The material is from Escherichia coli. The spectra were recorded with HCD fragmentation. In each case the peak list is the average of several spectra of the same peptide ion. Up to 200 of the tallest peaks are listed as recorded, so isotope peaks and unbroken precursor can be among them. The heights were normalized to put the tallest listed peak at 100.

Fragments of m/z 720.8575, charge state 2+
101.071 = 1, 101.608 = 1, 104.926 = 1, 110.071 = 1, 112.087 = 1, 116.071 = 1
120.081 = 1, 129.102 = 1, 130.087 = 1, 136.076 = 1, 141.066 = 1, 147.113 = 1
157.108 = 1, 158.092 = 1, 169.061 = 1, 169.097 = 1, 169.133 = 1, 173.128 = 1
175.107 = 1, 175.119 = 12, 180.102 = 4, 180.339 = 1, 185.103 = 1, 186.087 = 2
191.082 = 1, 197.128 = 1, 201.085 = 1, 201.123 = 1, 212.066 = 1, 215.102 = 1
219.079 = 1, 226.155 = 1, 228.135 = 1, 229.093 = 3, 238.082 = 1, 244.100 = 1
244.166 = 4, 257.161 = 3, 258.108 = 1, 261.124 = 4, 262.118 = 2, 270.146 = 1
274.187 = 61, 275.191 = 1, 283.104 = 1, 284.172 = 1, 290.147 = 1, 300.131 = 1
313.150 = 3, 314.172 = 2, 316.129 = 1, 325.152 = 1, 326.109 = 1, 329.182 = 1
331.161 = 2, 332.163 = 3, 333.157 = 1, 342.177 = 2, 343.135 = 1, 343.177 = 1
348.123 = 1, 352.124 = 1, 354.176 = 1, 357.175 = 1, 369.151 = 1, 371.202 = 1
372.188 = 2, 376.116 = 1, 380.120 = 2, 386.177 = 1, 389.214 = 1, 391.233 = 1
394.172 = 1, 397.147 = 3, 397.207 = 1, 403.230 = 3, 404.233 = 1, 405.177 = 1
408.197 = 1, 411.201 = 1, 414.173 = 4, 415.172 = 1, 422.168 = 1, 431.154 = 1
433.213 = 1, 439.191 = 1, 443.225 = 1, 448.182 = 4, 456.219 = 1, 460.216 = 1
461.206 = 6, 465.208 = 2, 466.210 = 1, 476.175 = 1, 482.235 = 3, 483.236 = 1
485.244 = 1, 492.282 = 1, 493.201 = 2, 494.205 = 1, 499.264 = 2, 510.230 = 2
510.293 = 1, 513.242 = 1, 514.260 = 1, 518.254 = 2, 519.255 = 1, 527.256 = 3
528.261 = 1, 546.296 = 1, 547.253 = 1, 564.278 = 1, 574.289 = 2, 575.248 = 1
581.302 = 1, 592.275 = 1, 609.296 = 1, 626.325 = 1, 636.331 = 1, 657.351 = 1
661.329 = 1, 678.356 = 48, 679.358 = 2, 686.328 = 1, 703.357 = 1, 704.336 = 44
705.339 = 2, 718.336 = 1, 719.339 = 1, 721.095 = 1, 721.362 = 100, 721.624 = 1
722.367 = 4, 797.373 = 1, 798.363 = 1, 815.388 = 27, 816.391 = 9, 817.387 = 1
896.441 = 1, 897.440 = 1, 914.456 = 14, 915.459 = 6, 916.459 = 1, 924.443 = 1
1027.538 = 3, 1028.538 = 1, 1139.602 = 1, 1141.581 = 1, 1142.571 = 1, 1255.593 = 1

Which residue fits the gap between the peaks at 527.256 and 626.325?
The step is 99.069; valine (V) has residue mass 99.068 and matches it.

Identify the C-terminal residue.
Arginine (R)

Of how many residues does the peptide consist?
The peptide has 13 residues.

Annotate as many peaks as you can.
y7 (815.388), y8 (914.456), y1 (175.119), y7 iso1 (816.391), y8 iso1 (915.459), b4 (414.173), b5 (527.256), b4-17 (397.147), y9 (1027.538), y3 (403.230), b5-17 (510.230), b2 (186.087), NNI internal (342.177), y4 (518.254), a5 (499.264), y10 (1141.581), y7 iso2 (817.387), b3 (300.131), a2 (158.092), y8 iso2 (916.459), b6-17 (609.296), y9 iso1 (1028.538), y7^2 (408.197), b5 iso1 (528.261), NNN internal (343.135), b3-17 (283.104), b2-17 (169.061), VPAE internal (397.207), y7-17 (798.363), b6 (626.325), y6 (718.336), y1-18 (157.108), y3 iso1 (404.233), NNNI internal (456.219), immonium R-17 (112.087), y2 (290.147), a4 (386.177), y4 iso1 (519.255), b4 iso1 (415.172), y10 iso1 (1142.571), NNI internal iso1 (343.177), y7-18 (797.373), y8-18 (896.441), y6 iso1 (719.339)

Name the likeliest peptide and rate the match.
ANNNIVPAEDLDR - near certain

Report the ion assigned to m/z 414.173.
For m/z 414.173, the assignment is b4: the first 4 residues (ANNN), charge 1+.